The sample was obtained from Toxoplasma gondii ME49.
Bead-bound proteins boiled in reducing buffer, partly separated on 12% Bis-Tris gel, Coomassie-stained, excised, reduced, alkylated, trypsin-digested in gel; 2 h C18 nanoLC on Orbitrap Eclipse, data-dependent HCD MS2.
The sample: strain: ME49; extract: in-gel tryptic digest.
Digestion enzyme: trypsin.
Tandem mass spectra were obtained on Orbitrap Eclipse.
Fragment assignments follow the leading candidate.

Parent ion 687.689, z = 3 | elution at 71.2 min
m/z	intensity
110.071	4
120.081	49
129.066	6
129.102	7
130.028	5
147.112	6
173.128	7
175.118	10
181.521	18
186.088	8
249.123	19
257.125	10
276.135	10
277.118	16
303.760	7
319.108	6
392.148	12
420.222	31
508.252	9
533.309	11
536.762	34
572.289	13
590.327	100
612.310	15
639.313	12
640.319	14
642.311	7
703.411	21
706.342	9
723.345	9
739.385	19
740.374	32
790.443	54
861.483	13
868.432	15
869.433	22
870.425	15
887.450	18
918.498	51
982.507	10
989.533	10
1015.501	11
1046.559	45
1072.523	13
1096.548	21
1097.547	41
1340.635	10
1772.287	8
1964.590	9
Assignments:
y1+: 175.118
y4+: 420.222
y5+: 533.309
y6+: 590.327
y7+: 703.411
y8+: 790.443
y9+: 861.483
y10+: 918.498
y11+: 989.533
y12+: 1046.559
b2+: 129.066
b8+: 612.310
b9+: 740.374
b10+: 887.450
b11+: 1015.501
b12+: 1072.523
b9-NH3+: 723.345
b10-H2O+: 869.433
b10-NH3+: 870.425
b16-H2O+: 1340.635
QG internal: 186.088
QQ internal: 257.125
QF internal: 276.135
imm F: 120.081
Ranked matches:
1. AGVGGAAQQFQGAGASLGLGTSR: 99%
Modified residues: none
Elemental formula: C86H141N29O30
Theoretical neutral mass: 2060.0399 Da
Explained intensity: 64%
Backbone bonds with an ion: 14 of 22
Organism: Toxoplasma gondii
Observed mass: 2060.045 Da
Order not shown by the fragments: A1-G2, V3-Q8, G20-S22